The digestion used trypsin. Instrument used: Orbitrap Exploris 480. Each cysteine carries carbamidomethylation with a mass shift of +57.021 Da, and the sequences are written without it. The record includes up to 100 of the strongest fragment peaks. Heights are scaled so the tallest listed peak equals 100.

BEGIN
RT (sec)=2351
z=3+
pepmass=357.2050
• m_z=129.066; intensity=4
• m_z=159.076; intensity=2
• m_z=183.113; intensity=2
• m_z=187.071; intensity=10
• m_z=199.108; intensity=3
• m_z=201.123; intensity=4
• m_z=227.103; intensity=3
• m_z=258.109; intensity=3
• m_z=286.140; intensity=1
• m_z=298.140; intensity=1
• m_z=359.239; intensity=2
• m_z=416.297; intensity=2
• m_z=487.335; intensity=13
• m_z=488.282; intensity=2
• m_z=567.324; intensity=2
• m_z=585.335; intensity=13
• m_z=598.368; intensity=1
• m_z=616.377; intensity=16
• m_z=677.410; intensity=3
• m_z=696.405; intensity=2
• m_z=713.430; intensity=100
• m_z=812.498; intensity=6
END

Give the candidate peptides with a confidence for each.
AGEVPEAIRK [confident]

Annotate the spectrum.
ion	m/z
b2	129.066
GE-CO internal	159.076
GE internal	187.071
PE-CO internal	199.108
PE internal	227.103
b3	258.109
GEV internal	286.140
PEA internal	298.140
y3	416.297
y4	487.335
PEAIR internal	567.324
y5-H2O	598.368
y5	616.377
y6-NH3	696.405
y6	713.430
y7	812.498

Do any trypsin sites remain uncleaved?
Yes, 1; the enzyme did not cut after R9.

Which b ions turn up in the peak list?
b2 and b3.

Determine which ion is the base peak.
That peak, m/z 713.430, is y6: the last 6 residues (PEAIRK), charge 1+.